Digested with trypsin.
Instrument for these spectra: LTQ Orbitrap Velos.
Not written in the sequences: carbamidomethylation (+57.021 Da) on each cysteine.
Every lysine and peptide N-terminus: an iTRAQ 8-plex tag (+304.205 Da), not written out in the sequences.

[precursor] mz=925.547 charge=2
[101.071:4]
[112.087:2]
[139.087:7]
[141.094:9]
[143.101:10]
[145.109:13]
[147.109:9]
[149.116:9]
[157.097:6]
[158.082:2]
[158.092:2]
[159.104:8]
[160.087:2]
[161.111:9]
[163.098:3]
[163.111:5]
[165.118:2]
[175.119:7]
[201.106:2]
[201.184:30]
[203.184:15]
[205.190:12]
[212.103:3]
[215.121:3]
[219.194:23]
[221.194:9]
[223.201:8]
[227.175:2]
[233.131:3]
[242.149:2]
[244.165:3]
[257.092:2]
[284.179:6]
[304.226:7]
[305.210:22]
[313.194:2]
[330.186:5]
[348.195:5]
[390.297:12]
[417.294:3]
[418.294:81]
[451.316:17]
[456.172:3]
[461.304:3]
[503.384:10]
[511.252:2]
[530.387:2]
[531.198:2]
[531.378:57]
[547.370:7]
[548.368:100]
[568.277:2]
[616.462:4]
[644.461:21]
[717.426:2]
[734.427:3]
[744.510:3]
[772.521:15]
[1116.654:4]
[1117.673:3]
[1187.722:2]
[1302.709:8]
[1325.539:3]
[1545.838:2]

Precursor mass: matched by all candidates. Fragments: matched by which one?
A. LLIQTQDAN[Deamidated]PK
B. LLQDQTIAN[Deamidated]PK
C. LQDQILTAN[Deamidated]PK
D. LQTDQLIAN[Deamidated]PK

Answer: A, LLIQTQDAN[Deamidated]PK.

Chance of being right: 0.95
Peak annotations: 101.071 = Imm-Q; 227.175 = int LI; 242.149 = int IQ; 305.210 = whole tag; 390.297 = a1; 418.294 = b1; 451.316 = y1; 503.384 = a2; 531.378 = b2; 548.368 = y2; 616.462 = a3; 644.461 = b3; 734.427 = y4; 772.521 = b4; 1116.654 = b7; 1302.709 = b9